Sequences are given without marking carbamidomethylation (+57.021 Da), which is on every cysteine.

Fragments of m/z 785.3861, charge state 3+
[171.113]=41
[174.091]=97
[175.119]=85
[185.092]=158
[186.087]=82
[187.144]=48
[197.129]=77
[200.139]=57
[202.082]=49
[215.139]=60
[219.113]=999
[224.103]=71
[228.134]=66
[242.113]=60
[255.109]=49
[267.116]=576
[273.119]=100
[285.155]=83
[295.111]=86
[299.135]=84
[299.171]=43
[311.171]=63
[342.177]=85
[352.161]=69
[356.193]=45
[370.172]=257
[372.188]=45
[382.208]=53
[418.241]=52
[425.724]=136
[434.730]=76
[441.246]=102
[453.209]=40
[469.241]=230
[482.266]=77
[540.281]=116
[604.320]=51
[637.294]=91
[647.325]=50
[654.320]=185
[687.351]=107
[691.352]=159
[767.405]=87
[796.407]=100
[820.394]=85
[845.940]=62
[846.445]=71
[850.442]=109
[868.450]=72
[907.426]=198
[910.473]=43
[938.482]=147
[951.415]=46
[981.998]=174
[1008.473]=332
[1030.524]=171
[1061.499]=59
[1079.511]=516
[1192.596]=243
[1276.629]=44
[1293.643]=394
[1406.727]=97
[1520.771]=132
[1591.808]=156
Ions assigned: 171.11 is AV internal, 185.09 is PS internal, 186.09 is AN internal, 187.14 is IT-CO internal, 197.13 is IT-H2O internal, 200.14 is NI-CO internal, 202.08 is SGG internal, 215.14 is IT internal, 224.10 is PSG-H2O internal, 228.13 is NI internal, 242.11 is PSG internal, 267.12 is a2, 273.12 is SGGA internal, 285.16 is VAN internal, 295.11 is b2, 299.14 is PSGG internal, 299.17 is ANI internal, 356.19 is AVAN internal, 370.17 is PSGGA internal, 418.24 is y3, 469.24 is PSGGAV internal, 604.32 is y4, 647.33 is y11 2+, 687.35 is y20 3+, 691.35 is y5, 796.41 is y14 2+, 820.39 is y6, 845.94 is y15 2+, 846.45 is y15 2+ M+1, 907.43 is y7, 938.48 is y18 2+, 982.00 is y19 2+, 1008.47 is y8, 1030.52 is y20 2+, 1061.50 is b11, 1079.51 is y9, 1192.60 is y10, 1293.64 is y11, 1406.73 is y12, 1520.77 is y13, 1591.81 is y14
Hits: {"YMPSGGAVANITIATSESWRDK": 0.99}
Monoisotopic mass: 2353.1372 Da
Backbone bonds with an ion: 16 of 21
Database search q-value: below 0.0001
Source protein: Single-stranded DNA-binding protein (ssb, B6EM65)
Species: Aliivibrio salmonicida
Neutral mass: 2353.136 Da
Order taken from the database: Y1-M2, G5-A7, R20-K22

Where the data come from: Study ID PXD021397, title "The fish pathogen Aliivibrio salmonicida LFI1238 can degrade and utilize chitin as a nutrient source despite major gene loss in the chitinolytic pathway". Source organism: Aliivibrio salmonicida LFI1238. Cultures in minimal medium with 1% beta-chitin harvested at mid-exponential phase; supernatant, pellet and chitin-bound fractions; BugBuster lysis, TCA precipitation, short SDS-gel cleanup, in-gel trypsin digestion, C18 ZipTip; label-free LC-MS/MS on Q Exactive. Sample details: strain: LFI1238; medium: minimal medium with 1% beta-chitin as sole carbon source; time: mid-exponential phase. Proteins were cut into peptides with trypsin. Instrument: Q Exactive, HCD.